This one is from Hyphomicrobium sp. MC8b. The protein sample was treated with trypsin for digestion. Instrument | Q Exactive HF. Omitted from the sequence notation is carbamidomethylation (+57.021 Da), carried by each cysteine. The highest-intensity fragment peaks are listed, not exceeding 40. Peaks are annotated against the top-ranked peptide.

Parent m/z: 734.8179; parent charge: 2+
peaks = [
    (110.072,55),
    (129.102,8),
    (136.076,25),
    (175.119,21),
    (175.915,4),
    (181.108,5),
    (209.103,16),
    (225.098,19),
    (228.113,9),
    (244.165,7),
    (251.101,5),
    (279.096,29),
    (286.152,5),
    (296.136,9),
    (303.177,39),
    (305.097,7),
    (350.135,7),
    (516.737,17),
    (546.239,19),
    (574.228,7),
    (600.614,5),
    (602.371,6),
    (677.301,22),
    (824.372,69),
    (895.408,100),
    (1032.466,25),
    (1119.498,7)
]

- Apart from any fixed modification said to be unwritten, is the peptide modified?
  No.

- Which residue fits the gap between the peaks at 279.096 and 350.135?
  Difference 71.039, in line with alanine (A) (residue mass 71.037).

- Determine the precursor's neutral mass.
  Take the m/z, subtract 1.00728, multiply what remains by 2, and you get 1467.621 Da.

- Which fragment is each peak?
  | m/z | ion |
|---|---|
| 110.072 | imm H |
| 136.076 | imm Y |
| 175.119 | y1 |
| 181.108 | int(HA-CO) |
| 209.103 | int(HA) |
| 225.098 | int(SH) |
| 251.101 | a2 |
| 279.096 | b2 |
| 286.152 | y2-NH3 |
| 296.136 | int(ASH) |
| 303.177 | y2 |
| 350.135 | b3 |
| 516.737 | y8²⁺ |
| 574.228 | b5 |
| 677.301 | y5 |
| 824.372 | y6 |
| 895.408 | y7 |
| 1032.466 | y8 |
| 1119.498 | y9 |

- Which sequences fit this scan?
  YDASHAFMNEQR
ID confidence: 99%